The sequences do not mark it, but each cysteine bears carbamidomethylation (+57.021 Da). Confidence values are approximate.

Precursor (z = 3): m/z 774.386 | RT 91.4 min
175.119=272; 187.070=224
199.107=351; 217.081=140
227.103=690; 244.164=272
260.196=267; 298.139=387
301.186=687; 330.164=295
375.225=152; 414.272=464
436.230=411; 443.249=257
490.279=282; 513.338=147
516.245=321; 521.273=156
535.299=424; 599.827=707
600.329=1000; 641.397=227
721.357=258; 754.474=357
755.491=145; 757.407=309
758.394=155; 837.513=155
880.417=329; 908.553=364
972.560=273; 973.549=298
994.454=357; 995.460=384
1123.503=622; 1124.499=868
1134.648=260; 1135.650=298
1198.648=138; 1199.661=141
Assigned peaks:
internal EG 187.070
internal EP-CO 199.107
internal SE 217.081
internal EP 227.103
y2+ 244.164
internal PEA 298.139
y3+ 301.186
y4+ 414.272
b4+ 436.230
y5+ 513.338
b5+ 535.299
y11++ 599.827
y11++ 13C 600.329
y6+ 641.397
y14++ 721.357
y7+ 754.474
y8-CH4SO+ 837.513
b8+ 880.417
y9-CH4SO+ 908.553
y9+ 972.560
b10+ 994.454
b10+ 13C 995.460
b11+ 1123.503
b11+ 13C 1124.499
y11-CH4SO+ 1134.648
y11-CH4SO+ 13C 1135.650
y11+ 1198.648
y11+ 13C 1199.661
Proposed sequence: AQVHVSEEGGEPEAM[Oxidation]LQVLGPK - 99%
Mods: oxidation on M15
Chemical formula: C99H161N27O35S
Calculated monoisotopic mass: 2320.1369 Da
Explained intensity: 79%
Cleavages seen: 12 of 21
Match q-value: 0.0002
Source protein: Gelsolin (Gsn, P13020)
Organism: Mus musculus

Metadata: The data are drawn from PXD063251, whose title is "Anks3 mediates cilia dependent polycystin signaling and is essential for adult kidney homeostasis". The sample was taken from Mus musculus. Recorded for this sample: strain: Pkd1 flox/flox; Pax8rtTA; TetOCre; material: primary kidney cell culture; extract: anti-Anks3 immunoprecipitate, 75 kDa gel band. The proteins had been digested by trypsin. What were the spectra measured on? Q Exactive Plus.